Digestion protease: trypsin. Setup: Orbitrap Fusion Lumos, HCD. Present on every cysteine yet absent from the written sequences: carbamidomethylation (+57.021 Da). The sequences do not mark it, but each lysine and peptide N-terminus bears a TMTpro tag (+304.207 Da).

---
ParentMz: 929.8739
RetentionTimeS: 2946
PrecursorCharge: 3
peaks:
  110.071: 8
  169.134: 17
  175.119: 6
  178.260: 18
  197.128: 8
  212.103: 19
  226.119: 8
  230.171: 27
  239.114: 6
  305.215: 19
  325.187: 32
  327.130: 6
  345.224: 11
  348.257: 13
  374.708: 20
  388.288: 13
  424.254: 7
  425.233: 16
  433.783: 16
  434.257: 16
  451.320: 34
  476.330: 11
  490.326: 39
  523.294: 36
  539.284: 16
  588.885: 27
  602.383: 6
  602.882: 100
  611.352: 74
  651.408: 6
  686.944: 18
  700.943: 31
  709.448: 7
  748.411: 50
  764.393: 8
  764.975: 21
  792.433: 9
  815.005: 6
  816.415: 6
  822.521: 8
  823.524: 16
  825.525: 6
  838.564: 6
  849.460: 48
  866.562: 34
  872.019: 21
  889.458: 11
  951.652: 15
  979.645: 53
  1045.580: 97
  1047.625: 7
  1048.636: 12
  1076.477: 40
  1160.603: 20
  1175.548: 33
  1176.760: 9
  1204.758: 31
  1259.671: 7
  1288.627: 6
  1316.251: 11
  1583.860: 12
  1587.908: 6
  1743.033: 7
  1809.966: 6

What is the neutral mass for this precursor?
From (m/z − 1.00728) × 3 we get 2786.600 Da.

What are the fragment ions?
- immonium H, 110.071
- internal PV-CO, 169.134
- internal PV, 197.128
- internal PQ, 226.119
- internal TH, 239.114
- whole tag, 305.215
- internal QPV, 325.187
- y3++, 374.708
- internal PVQV, 424.254
- y4++, 425.233
- b2++, 433.783
- b1, 434.257
- y1, 451.320
- b3++, 490.326
- y6++, 523.294
- internal PVQVD, 539.284
- b5++, 602.882
- y2, 611.352
- b6++, 651.408
- b7++, 700.943
- y3, 748.411
- b8++, 764.975
- y11++, 792.433
- a2, 838.564
- y4, 849.460
- b2, 866.562
- b10++, 872.019
- a3, 951.652
- b3, 979.645
- y6, 1045.580
- y7, 1160.603
- a5, 1176.760
- b5, 1204.758
- y8, 1259.671
- y11, 1583.860
- b10, 1743.033

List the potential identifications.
{"EKLPQPVQVDPVTHCK": 0.99}

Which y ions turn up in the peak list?
y1, y2, y3, y4, y6, y7, y8 and y11.